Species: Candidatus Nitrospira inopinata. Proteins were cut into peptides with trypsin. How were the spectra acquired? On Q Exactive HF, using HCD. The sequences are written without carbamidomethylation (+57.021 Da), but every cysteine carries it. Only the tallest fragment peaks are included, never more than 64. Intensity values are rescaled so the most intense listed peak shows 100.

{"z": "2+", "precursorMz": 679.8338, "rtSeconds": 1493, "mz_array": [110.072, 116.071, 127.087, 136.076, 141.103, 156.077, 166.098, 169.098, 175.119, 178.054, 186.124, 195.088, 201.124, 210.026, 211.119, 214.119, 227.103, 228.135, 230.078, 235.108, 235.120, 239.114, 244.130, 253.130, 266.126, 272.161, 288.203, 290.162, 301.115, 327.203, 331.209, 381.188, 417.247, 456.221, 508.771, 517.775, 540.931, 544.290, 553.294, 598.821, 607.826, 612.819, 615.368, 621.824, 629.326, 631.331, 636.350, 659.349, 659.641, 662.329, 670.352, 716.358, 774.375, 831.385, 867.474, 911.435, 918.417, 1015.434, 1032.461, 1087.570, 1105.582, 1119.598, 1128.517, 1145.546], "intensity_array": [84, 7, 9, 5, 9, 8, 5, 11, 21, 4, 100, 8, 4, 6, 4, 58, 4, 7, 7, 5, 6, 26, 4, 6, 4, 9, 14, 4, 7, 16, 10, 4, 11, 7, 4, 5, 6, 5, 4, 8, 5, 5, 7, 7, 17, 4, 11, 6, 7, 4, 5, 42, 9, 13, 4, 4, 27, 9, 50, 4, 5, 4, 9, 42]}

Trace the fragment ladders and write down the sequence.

The precursor ion at m/z 679.8338 carries charge 2+, so its neutral mass is 1357.653 Da.

In the y series, reading runs from the C-terminus and begins at water plus a proton (19.018):
y1 175.119: +156.101 = R
y2 288.203: +113.084 = L/I
y3 417.247: +129.044 = E
y5 629.326: +212.079 = a gap, perhaps D + P
y6 716.358: +87.032 = S
y7 831.385: +115.027 = D
y8 918.417: +87.032 = S
y9 1032.461: +114.044 = N
y10 1145.546: +113.085 = L/I
Spacing between the final y ion and MH+: 213.11 = a gap, perhaps G + R, or N + V

For the b series, read from the N-terminus and start from a proton (1.007):
b2 214.119: +213.112 = a gap, perhaps G + R, or N + V
b3 327.203: +113.084 = L/I

Sequence with mass gaps: [213.112]LNSDS[212.079]ELR. L is written for L/I.

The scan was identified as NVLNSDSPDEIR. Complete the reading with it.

213.112 = NV (calculated 213.111)
212.079 = PD (calculated 212.080)
Whole peptide: calculated 1357.647 Da, measured 1357.653.

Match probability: 0.99
Peak annotations:
a2 186.124
b2 214.119
y9 1032.461
y10 1145.546
y6 716.358
y8 918.417
y1 175.119
y5 629.326
b3 327.203
y2 288.203
y7 831.385
y3 417.247
y10-17 1128.517
y9-17 1015.434
int LN 228.135